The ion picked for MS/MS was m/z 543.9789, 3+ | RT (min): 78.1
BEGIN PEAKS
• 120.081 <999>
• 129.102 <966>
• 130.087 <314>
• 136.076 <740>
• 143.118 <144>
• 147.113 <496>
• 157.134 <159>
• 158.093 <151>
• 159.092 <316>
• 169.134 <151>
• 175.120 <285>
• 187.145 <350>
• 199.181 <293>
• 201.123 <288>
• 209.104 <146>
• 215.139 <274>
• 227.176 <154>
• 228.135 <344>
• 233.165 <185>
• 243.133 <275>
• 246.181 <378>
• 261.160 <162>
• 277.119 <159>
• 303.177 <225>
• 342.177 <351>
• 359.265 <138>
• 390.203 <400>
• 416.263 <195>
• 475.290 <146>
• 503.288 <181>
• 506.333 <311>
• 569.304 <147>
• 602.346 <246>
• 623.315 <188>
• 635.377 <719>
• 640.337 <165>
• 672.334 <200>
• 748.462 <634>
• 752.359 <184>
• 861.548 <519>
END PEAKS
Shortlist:
#1 LNNLNAEILEFIVK (weak, 50%)
#2 LNNLNAELLEFIVK (weak, 50%)
Mass alone cannot separate the I and L versions.
Marked peaks, taking the likeliest candidate:
120.081 → imm F
129.102 → y1-H2O+
130.087 → y1-NH3+
147.113 → y1+
199.181 → IL-CO internal
215.139 → EI-CO internal
227.176 → IL internal
228.135 → b2+
233.165 → FI-CO internal
243.133 → EI internal
246.181 → y2+
261.160 → FI internal
277.119 → EF internal
342.177 → b3+
359.265 → y3+
390.203 → LEF internal
503.288 → ILEF internal
506.333 → y4+
569.304 → b5+
623.315 → b6-NH3+
635.377 → y5+
640.337 → b6+
748.462 → y6+
752.359 → b7-NH3+
861.548 → y7+

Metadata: Sampled organism(s): Maribacter sp. MAR_2009_72. The study asks how particle-associated Maribacter strains degrade laminarin without a canonical polysaccharide utilization locus. Maribacter sp. MAR_2009_72 was grown on limiting casamino acids alone or with added laminarin, glucose or galactose, in triplicate cultures, and whole-cell proteomes were compared. Conditions of this sample: strain: MAR_2009_72 (DSM 29384); material: cells; medium: HaHa_100V with 0.3 g/L casamino acids; treatment: galactose; dose: 2 g/L; time: harvest at OD600 0.25. Proteolysis: trypsin. Fragmentation by HCD; spectra measured on Q Exactive HF.